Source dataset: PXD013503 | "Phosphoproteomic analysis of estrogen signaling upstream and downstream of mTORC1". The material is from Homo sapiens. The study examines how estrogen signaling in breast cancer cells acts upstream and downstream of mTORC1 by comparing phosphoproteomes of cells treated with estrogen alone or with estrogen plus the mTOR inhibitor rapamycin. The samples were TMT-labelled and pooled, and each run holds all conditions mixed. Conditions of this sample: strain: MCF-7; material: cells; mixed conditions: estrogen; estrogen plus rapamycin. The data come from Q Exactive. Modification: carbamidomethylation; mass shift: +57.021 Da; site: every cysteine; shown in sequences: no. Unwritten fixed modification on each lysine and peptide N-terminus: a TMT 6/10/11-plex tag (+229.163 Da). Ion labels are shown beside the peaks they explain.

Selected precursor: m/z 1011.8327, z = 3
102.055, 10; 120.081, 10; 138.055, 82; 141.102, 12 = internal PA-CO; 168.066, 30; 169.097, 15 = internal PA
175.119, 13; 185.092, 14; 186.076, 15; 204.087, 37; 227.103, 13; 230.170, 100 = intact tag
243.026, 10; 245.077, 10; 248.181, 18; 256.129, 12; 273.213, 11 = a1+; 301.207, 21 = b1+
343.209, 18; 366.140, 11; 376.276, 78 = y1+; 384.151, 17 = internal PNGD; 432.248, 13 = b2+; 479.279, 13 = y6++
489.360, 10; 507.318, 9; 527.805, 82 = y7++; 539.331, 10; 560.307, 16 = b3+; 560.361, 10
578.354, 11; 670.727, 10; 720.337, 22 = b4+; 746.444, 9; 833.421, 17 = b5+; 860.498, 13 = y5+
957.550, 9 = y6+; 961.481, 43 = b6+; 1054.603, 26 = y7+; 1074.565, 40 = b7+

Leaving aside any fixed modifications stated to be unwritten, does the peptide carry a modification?
Yes, modified as follows: phosphorylation on S15.

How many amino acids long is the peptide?
Peptide length = 22 residues.

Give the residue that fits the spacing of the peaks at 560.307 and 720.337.
The match is cysteine (C) with carbamidomethylation: gap 160.030, residue mass 160.031.

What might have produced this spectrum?
  AMQCIQIPNGDLQNS[+79.9663]PPPACRK [confident, 99%]

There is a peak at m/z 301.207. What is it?
The peak at m/z 301.207 belongs to b1+, i.e. the first residue (A), charge 1+.

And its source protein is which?
StAR-related lipid transfer protein 13 (STARD13, Q9Y3M8), residues 300 to 321.